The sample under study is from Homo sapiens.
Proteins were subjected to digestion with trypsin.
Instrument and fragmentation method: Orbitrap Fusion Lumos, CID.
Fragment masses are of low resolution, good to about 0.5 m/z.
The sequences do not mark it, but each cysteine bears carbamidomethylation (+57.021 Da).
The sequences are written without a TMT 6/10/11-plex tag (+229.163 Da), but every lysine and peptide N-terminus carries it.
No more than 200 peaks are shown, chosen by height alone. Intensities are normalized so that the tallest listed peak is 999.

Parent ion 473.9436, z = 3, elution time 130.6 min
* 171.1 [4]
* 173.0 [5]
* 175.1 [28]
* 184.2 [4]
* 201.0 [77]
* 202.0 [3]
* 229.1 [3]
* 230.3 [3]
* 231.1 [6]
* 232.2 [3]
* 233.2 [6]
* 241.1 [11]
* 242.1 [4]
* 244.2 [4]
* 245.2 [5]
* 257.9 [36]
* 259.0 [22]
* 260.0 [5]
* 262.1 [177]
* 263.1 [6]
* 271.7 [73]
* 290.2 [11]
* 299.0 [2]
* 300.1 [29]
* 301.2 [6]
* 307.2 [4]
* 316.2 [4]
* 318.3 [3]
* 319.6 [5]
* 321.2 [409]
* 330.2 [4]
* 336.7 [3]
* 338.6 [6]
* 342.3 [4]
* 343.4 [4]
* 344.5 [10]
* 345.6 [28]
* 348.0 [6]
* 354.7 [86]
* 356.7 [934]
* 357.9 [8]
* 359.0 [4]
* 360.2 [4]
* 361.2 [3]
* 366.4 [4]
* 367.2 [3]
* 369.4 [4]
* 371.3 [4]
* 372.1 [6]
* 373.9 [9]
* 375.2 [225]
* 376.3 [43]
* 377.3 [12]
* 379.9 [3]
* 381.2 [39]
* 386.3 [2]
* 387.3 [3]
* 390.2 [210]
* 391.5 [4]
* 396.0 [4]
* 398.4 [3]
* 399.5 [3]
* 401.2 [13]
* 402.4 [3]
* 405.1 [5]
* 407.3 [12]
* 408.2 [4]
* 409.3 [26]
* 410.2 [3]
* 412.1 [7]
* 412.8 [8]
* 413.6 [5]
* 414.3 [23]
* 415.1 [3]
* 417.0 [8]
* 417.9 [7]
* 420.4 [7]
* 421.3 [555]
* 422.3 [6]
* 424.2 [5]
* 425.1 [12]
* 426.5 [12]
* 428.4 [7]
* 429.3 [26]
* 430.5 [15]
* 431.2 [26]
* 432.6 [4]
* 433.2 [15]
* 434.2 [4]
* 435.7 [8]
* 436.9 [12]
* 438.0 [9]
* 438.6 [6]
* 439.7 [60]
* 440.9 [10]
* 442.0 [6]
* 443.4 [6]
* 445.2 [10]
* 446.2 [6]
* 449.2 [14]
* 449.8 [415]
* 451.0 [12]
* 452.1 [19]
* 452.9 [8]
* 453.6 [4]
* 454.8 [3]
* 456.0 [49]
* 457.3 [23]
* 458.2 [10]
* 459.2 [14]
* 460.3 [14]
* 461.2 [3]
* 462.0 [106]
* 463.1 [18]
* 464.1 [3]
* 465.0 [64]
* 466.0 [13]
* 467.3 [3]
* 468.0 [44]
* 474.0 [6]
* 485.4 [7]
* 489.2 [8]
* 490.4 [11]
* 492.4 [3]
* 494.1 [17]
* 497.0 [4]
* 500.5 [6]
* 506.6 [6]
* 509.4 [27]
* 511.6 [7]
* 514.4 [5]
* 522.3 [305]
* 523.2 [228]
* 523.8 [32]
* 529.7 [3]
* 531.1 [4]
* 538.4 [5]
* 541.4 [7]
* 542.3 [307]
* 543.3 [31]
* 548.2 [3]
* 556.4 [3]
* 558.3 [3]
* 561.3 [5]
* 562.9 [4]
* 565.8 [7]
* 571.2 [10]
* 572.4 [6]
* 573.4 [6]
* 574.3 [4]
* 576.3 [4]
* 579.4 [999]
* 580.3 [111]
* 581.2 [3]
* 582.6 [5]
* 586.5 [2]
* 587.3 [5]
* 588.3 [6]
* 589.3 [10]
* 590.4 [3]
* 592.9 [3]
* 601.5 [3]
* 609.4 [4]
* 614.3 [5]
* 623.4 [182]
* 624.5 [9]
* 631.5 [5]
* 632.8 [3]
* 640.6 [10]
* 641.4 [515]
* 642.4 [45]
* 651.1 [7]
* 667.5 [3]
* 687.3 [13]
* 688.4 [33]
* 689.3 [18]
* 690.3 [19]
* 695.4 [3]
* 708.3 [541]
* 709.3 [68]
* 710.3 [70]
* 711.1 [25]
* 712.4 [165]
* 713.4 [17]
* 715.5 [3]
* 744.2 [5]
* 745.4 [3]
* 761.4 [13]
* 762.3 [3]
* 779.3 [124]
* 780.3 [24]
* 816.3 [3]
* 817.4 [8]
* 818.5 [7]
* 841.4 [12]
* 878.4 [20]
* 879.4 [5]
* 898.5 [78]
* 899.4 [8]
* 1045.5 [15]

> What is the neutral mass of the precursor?
It comes to 1418.809 Da, via (m/z − 1.00728) × 3.

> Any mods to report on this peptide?
Negative.

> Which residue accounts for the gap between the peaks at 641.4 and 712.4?
The peaks are 71.0 apart, matching alanine (A) with residue mass 71.0.

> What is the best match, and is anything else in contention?
- ALQVAEGFISR (99%)

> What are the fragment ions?
175.1 (y1) | 262.1 (y2) | 321.2 (b4^2) | 345.6 (y6-H2O^2) | 354.7 (y6^2) | 356.7 (b5^2) | 375.2 (y3) | 376.3 (y3 13C) | 381.2 (y7-H2O^2) | 390.2 (y7^2) | 414.3 (b2) | 415.1 (b2 13C) | 421.3 (b6^2) | 439.7 (y8^2) | 449.8 (b7^2) | 522.3 (y4) | 542.3 (b3) | 543.3 (b3 13C) | 579.4 (y5) | 580.3 (y5 13C) | 623.4 (b10^2 or b4-H2O) | 641.4 (b4) | 642.4 (b4 13C) | 708.3 (y6) | 709.3 (y6 13C) | 712.4 (b5) | 713.4 (b5 13C) | 779.3 (y7) | 780.3 (y7 13C) | 898.5 (b7) | 899.4 (b7 13C)

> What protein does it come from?
Macrophage-capping protein (CAPG, P40121), residues 309 to 319.